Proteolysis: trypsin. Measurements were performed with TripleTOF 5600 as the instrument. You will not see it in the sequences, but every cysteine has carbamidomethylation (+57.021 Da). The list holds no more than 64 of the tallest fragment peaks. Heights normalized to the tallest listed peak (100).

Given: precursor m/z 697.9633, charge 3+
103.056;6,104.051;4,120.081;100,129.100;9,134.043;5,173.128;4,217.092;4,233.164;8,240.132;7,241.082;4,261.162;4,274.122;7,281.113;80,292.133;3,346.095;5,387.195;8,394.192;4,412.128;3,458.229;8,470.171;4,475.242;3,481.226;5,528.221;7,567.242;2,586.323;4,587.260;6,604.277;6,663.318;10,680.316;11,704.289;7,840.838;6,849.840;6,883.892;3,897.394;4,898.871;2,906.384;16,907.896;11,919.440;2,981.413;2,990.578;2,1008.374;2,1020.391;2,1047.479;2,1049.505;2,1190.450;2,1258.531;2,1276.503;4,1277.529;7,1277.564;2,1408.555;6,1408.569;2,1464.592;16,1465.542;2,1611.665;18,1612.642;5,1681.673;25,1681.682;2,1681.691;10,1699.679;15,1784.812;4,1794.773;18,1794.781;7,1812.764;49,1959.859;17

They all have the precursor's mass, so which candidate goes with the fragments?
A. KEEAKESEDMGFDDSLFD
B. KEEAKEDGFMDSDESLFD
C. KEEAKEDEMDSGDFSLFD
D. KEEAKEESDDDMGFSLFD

D, which is KEEAKEESDDDMGFSLFD. Matched b and y ions per candidate: 10 for A, 10 for B, 11 for C and 13 for D.

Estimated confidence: very strong, 99%
Fragment ions: imm F at 120.081, y2 at 281.113, b15-NH3 at 1681.673, b14 at 1611.665, b16-NH3 at 1794.773, b16²⁺ at 906.384, b13 at 1464.592, b3 at 387.195, b4 at 458.229, b2-H2O at 240.132, b12²⁺ at 704.289, b15-H2O²⁺ at 840.838, b15²⁺ at 849.840, y4 at 481.226, y1 at 134.043, b16-H2O²⁺ at 897.394, b11 at 1276.503, y3 at 394.192, imm M at 104.051, b5 at 586.323, b11-H2O at 1258.531